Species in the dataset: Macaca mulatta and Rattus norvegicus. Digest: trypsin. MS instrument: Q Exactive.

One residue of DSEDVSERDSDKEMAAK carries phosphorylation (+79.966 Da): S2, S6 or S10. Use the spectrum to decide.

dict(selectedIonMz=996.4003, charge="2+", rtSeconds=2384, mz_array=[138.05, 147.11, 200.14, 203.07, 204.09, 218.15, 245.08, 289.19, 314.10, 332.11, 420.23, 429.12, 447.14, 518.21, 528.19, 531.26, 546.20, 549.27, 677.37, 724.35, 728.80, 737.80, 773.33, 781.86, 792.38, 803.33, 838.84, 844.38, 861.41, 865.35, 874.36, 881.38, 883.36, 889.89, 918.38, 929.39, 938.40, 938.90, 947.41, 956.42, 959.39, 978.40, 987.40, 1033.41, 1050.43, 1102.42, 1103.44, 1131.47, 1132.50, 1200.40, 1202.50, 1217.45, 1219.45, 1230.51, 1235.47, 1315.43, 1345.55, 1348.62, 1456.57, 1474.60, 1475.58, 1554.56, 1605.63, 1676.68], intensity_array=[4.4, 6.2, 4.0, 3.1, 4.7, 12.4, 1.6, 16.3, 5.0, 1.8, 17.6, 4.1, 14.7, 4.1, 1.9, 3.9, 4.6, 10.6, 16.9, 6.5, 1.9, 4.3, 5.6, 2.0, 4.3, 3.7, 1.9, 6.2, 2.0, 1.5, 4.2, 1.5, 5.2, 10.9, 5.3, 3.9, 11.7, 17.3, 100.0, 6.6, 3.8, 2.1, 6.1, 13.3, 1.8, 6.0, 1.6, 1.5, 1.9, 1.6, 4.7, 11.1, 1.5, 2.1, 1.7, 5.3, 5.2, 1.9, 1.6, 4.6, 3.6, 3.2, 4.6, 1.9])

The modification is located at S10, i.e. DSEDVSERDS(ph)DKEMAAK. Evidence: b8 at 918.38, y8 at 959.39 and b9 at 1033.41. Fits S10. Does not fit S6. The fragment evidence, b4 at 447.14, y13 2+ at 773.33 and b9 at 1033.41, agrees with S10 but not with S2.

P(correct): 0.99
Annotated peaks: y1 at 147.11; y2-H2O at 200.14; b2 at 203.07; y2 at 218.15; internal ED at 245.08; y3 at 289.19; b3-H2O at 314.10; b3 at 332.11; y4 at 420.23; b4-H2O at 429.12; b4 at 447.14; a5 at 518.21; b5-H2O at 528.19; y5-H2O at 531.26; b5 at 546.20; y5 at 549.27; y6 at 677.37; y13-H3PO4 2+ at 724.35; b13-H3PO4 2+ at 737.80; y13 2+ at 773.33; y14-H3PO4 2+ at 781.86; y7 at 792.38; b14-H3PO4 2+ at 803.33; b15-H3PO4 2+ at 838.84; y8-H3PO4 at 861.41; b16-H3PO4 2+ at 874.36; y16-H3PO4 2+ at 889.89; b8 at 918.38; y16 2+ at 938.90; precursor-H3PO4 2+ at 947.41; y8 at 959.39; precursor-H2O 2+ at 987.40; b9 at 1033.41; b10-H3PO4 at 1102.42; b10 at 1200.40; b11-H3PO4 at 1217.45; y10 at 1230.51; b11 at 1315.43; b12-H3PO4 at 1345.55; y12-H3PO4 at 1348.62; b13-H3PO4 at 1474.60; b13-H2O at 1554.56; b14-H3PO4 at 1605.63; b15-H3PO4 at 1676.68